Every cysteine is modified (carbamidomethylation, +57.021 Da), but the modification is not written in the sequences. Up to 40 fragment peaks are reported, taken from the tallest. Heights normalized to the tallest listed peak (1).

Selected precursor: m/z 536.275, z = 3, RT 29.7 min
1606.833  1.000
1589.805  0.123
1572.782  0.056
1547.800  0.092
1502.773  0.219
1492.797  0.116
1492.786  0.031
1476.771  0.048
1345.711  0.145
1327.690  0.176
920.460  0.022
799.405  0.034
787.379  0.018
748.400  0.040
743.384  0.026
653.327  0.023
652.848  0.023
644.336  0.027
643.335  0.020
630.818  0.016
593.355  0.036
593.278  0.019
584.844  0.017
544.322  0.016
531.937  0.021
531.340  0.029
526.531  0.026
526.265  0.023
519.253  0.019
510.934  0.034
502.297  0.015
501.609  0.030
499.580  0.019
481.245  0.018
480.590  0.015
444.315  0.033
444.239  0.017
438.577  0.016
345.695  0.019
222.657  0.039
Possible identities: {"NFCVLREEDIRR": "probable"}
Calculated monoisotopic mass: 1605.8046 Da; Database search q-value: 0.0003
Marked peaks:
y3^2: 222.657
y6-18: 799.405
y10-18: 1327.690
y10: 1345.711
y11: 1492.786

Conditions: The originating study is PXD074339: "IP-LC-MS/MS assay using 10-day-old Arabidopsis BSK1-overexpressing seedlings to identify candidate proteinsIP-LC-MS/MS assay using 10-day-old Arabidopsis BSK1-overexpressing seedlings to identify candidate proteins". Organism: Arabidopsis thaliana. Proteins were proteolysed with trypsin. Note that the data were acquired on timsTOF Pro with CID fragmentation.